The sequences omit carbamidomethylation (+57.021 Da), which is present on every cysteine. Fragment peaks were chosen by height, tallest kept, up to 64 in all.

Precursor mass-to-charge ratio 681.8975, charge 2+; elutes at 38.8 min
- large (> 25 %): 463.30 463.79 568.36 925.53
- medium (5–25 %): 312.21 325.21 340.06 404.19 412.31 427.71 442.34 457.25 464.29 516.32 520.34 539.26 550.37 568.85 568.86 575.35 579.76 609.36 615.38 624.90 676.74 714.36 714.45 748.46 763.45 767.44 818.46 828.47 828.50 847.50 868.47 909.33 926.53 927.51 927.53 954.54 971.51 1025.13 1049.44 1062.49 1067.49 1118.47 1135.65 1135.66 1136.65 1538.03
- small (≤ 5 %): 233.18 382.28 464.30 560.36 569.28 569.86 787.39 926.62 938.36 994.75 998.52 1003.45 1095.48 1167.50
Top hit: NLPLPGGVVPRML, almost certain
PTMs: none
Molecular formula: C62H107N17O15S
Calculated monoisotopic mass: 1361.7853 Da
Precursor error: -3.6 ppm
Matched intensity: 41%
Species: Homo sapiens
Precursor neutral mass: 1361.780 Da
Order taken from the database: P10-L13
Marked peaks: 516.32 (y4); 615.38 (y5); 714.45 (y6); 828.50 (y8); 925.53 (y9); 463.30 (y9++); 1135.66 (y11); 568.36 (y11++); 624.90 (y12++); 325.21 (b3); 748.46 (b8); 847.50 (b9); 575.35 (b6-NH3)

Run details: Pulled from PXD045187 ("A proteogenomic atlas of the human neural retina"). Species of origin: Homo sapiens. Recorded for this sample: material: neural retina; clinical group: healthy (no visual impairment). For digestion, chymotrypsin was used. Data were collected on timsTOF Pro 2. Low-resolution MS/MS; allow 0.5 m/z on fragment masses.